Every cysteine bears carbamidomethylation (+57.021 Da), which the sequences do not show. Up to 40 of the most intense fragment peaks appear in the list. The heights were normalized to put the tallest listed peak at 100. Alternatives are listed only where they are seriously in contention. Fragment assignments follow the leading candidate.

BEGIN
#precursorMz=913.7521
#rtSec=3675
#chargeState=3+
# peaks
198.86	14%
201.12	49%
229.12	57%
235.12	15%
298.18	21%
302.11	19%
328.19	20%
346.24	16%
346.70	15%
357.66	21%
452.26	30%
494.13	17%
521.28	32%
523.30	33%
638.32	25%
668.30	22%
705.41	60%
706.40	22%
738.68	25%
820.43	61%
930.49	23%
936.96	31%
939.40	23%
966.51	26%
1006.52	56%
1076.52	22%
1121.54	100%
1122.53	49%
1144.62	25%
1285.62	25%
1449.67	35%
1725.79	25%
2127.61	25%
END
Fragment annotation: 201.12: a2, 229.12: b2, 302.11: int DW, 328.19: b3, 521.28: y4, 705.41: y6, 820.43: y7, 1006.52: y8, 1121.54: y9, 1449.67: y12
Sequence: VEVM(+15.99)DYDFFKDNVDWDAIQAFR
How sure: 0.90
Molecular formula: C125H175N29O39S; Error: +0.8 ppm; Explained intensity: 47%; Backbone bonds with an ion: 8 of 21; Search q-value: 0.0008; Species: Pseudoramibacter alactolyticus; Measured neutral mass: 2738.234 Da; Order not shown by the fragments: V1-E2, M4-K10, D11-V13, A17-I18, Q19-R22

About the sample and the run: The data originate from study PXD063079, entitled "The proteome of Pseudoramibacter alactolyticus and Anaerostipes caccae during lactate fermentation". Organisms in this study: Anaerostipes caccae and Pseudoramibacter alactolyticus. Conditions of this sample: material: cells; time: mid-exponential phase. Proteins were digested with trypsin. Data were collected with HCD fragmentation on Q Exactive.